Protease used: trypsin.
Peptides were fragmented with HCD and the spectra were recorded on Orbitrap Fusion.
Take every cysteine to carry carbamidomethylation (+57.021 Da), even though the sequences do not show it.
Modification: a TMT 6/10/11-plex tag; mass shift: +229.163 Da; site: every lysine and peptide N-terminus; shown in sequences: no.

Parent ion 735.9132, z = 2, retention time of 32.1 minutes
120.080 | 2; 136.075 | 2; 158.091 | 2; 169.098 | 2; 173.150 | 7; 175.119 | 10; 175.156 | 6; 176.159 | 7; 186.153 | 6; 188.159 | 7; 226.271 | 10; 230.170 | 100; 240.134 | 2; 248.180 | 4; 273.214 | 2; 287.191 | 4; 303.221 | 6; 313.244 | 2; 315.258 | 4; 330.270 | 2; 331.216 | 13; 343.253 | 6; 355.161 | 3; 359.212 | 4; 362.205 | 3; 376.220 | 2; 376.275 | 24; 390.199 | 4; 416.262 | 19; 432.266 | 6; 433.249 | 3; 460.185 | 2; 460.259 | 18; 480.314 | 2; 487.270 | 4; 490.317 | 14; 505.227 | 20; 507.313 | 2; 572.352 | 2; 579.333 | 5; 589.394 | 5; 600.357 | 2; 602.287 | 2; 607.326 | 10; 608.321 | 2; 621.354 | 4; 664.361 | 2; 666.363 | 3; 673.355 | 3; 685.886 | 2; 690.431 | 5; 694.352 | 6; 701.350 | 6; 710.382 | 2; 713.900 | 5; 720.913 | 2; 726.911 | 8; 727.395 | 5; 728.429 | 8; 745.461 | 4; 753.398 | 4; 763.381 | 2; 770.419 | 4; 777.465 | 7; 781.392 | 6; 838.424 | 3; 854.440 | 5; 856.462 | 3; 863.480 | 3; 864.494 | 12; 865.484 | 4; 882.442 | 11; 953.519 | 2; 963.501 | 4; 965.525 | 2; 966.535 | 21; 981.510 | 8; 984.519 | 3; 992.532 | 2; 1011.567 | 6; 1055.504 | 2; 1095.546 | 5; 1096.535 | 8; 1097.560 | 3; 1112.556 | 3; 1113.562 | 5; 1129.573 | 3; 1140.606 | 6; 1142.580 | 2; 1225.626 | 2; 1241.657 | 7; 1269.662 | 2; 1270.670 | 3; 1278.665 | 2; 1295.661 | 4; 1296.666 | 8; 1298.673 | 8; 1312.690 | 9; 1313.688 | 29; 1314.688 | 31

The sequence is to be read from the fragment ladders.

Precursor (2+) at m/z 735.9132: neutral mass 1469.812 Da.

The y series is read from the C-terminus and starts from water plus a proton (19.018):
y1 376.275: +357.257 = K(+229.16)
y2 490.317: +114.042 = N
y3 589.394: +99.077 = V
y4 690.431: +101.037 = T
y5 777.465: +87.034 = S
y6 864.494: +87.029 = S
y7 1011.567: +147.073 = F
y8 1140.606: +129.039 = E
Delta mass, final y ion to intact peptide (MH+): 330.21 = T with the terminal +229.16

In the b series, reading runs from the N-terminus and begins at a proton (1.007):
b1 331.216: +330.209 = T with the terminal +229.16
b2 460.259: +129.043 = E
b3 607.326: +147.067 = F
b4 694.352: +87.026 = S
b5 781.392: +87.040 = S
b6 882.442: +101.050 = T
b7 981.510: +99.068 = V
b8 1095.546: +114.036 = N
The gap from the last b ion to the whole peptide (MH+, less water) is 357.26, which corresponds to K(+229.16)

Assigned peptide TEFSSTVNK, theoretical mass 1469.813 Da.

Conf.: near certain
Peak labels: intact tag (230.170), y1 (376.275), b2 (460.259), y2 (490.317), b1 (331.216), y6 (864.494), b6 (882.442), b3 (607.326), b7 (981.510), prec-18(2+) (726.911), y5 (777.465), a2 (432.266), y7 (1011.567), b4 (694.352), a1 (303.221), b5 (781.392), y8 (1140.606), b8 (1095.546), a3 (579.333), prec-17(2+) (727.395), a6 (854.440), y3 (589.394), y4 (690.431), a5 (753.398), b7-18 (963.501), a4 (666.363), b5-18 (763.381), Imm-F (120.080), y3-17 (572.352)